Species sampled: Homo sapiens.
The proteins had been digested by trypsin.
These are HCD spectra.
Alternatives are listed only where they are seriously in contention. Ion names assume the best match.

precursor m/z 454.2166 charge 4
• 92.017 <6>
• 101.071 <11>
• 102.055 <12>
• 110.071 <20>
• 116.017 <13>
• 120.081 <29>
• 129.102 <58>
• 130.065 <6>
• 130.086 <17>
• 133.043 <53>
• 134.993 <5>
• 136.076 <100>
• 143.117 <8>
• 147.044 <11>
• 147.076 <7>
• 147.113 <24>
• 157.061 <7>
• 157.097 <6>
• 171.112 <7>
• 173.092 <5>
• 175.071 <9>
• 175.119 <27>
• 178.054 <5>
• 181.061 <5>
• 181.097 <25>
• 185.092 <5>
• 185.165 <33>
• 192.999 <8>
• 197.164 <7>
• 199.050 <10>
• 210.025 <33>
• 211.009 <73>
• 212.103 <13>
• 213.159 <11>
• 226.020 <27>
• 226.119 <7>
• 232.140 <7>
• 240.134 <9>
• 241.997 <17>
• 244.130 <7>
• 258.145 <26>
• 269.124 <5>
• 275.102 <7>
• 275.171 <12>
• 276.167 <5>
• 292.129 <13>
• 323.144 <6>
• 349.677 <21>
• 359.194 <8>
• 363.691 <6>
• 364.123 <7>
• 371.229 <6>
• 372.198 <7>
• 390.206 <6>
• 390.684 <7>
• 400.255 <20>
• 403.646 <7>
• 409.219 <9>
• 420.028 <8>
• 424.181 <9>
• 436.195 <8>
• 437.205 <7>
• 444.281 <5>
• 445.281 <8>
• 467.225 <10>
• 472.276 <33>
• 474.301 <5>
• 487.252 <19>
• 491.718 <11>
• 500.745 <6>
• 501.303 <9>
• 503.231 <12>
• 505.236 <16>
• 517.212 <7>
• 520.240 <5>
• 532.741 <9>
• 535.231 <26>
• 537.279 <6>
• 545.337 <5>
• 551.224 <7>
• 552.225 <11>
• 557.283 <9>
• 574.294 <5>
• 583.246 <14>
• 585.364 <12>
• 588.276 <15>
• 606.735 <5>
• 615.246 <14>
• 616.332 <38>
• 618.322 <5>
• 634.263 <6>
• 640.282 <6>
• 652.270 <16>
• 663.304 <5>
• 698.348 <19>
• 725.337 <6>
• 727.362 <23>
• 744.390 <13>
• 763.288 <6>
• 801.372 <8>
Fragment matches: immonium E = 102.055, immonium C(cam) = 133.043, y(1) = 175.119, b(2)-18 = 240.134, b(2) = 258.145, b(3) = 359.194, y(3)-64 = 372.198, y(6)^2 = 390.684, y(3) = 436.195, a(4) = 444.281, b(4) = 472.276, y(8)^2 = 491.718, y(9)-64^2 = 503.231, y(9)^2 = 535.231, y(4) = 551.224, y(10)-64^2 = 583.246, b(5) = 585.364, y(5)-64 = 588.276, y(10)-17^2 = 606.735, y(10)^2 = 615.246, y(5)-18 = 634.263, y(5) = 652.270
Best hit: KETILC(+57.02)SSDKTDM(+15.99)NR (high)
Mods: carbamidomethylation on C6 and oxidation on M13
Formula: C71H124N22O29S2
Precursor mass error: +1.5 ppm
Intensity explained: 24%
Cleavages seen: 11 of 14
Protein's organism: Homo sapiens
Order not fixed by the main ion series: K1-E2, S8-D9, M13-N14